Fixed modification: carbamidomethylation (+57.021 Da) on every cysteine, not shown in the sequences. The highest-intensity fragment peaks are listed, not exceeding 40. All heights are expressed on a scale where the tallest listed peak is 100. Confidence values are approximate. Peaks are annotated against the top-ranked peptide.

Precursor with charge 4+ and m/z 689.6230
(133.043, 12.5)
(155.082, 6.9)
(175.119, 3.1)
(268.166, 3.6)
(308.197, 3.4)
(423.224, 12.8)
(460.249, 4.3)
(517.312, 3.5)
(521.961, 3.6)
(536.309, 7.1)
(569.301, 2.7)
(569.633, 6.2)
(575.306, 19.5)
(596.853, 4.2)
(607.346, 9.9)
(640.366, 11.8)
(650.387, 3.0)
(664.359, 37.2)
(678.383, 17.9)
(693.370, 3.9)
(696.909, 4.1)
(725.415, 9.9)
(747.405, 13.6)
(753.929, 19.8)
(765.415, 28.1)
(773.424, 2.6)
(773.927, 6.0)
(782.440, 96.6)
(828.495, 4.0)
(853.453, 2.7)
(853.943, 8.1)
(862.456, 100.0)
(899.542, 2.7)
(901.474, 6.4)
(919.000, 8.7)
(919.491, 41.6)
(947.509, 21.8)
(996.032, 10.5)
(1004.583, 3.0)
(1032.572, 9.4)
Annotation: {"175.119": "y1 +R", "517.312": "y5", "828.495": "y8 +PTL", "596.853": "y11++ +HRA", "640.366": "y12++ +S", "696.909": "y13++ +L", "725.415": "y14++ +G", "753.929": "y15++ +G", "782.440": "y16++ +G", "521.961": "y16+++", "575.306": "y17+++ +C", "919.000": "y18++ +L", "947.509": "y19++ +G", "996.032": "y20++ +P", "664.359": "y20+++", "693.370": "y21+++ +S", "308.197": "b3 +PPL", "423.224": "b4 +D", "536.309": "b5 +L", "607.346": "b6 +A", "678.383": "b7 +A", "765.415": "b8 +S", "919.491": "b10 +PG", "1032.572": "b11 +L", "773.927": "y16-NH3++", "853.453": "y17-H2O++", "853.943": "y17-NH3++", "747.405": "b8-H2O", "901.474": "b10-H2O", "650.387": "a7", "1004.583": "a11", "155.082": "int PG", "268.166": "int PGL", "133.043": "immonium C(cam)"}
Possible identities:
#1 PPLDLAASPGLCGGGLSHRAPTLALGTR [very strong, 99%]
Mods: only the fixed ones | Elemental formula: C119H199N37O36S | Theoretical neutral mass: 2754.4599 Da | Mass error: +1.1 ppm | Intensity explained: 79% | Cleavages seen: 18 of 27 | Order taken from the database: P1-L3, H18-A20, P21-L23, A24-T27

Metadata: Sample conditions: run type: standard. Peptides were fragmented with HCD. Material: synthetic peptides.